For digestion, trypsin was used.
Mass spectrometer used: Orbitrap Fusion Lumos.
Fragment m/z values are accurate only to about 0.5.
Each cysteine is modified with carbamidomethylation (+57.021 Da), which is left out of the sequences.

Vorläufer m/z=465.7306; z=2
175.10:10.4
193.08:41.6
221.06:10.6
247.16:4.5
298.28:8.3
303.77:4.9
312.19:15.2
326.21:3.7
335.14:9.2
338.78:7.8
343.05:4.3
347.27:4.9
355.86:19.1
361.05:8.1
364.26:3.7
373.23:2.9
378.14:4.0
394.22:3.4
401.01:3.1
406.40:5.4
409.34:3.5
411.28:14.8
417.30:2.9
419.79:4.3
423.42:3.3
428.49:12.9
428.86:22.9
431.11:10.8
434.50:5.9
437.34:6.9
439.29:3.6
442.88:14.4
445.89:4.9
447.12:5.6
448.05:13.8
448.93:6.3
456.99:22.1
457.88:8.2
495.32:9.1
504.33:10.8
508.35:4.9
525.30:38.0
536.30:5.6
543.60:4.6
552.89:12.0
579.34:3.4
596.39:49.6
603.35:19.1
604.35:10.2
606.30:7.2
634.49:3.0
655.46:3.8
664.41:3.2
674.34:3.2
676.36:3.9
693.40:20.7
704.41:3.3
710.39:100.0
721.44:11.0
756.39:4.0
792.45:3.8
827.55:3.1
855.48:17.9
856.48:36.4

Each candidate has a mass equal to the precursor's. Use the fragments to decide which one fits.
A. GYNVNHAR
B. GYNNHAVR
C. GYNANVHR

Final answer: C, GYNANVHR. In terms of matched b and y ions, the counts are 11 for A, 10 for B and 13 for C.

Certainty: 0.99
Annotation:
- y6, 710.39
- y5, 596.39
- a2, 193.08
- y4, 525.30
- precursor-H2O 2+, 456.99
- y6-NH3, 693.40
- y6 2+, 355.86
- y7-H2O, 855.48
- y2, 312.19
- y3, 411.28
- b2, 221.06
- y1, 175.10
- b3, 335.14
- y4-NH3, 508.35
- b7, 756.39
- y3-NH3, 394.22
- y5-NH3, 579.34